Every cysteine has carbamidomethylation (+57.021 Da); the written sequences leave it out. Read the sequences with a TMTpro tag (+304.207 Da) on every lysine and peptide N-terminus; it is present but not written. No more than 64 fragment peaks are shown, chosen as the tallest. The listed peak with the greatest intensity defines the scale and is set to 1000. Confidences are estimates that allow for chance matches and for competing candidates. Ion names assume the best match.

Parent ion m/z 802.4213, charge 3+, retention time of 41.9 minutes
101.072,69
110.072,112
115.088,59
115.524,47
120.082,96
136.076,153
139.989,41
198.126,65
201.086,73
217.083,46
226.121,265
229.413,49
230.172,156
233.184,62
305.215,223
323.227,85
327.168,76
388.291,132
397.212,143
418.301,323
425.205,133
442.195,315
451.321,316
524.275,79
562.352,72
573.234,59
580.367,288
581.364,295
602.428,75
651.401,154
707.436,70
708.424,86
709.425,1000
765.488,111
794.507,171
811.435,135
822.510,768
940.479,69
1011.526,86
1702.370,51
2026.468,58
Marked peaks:
451.32	y1
580.37	y2
651.40	y3
811.44	y4
940.48	y5
1011.53	y6
418.30	b1
581.36	b2
709.43	b3
822.51	b4
562.35	y2-H2O
397.21	y4-H2O^2
198.13	internal PQ-CO
201.09	internal AE
217.08	internal TD
226.12	internal PQ
327.17	internal PQT
442.20	internal PQTD
573.23	internal PQTDM
101.07	immonium Q
136.08	immonium Y
305.22	whole tag
Call: LYQIPQTDMAECAEK
Match confidence: 99%
Calculated mass: 2404.2264 Da; Explained intensity: 75%; Source protein: Neurofibromin (Nf1, Q04690); Species: Mus musculus

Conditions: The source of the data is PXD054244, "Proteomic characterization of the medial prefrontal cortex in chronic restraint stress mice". Sample species: Mus musculus. Conditions of this sample: material: medial prefrontal cortex. Peptides were produced with trypsin as the protease. The mass spectrometer used for acquisition was Orbitrap Fusion Lumos.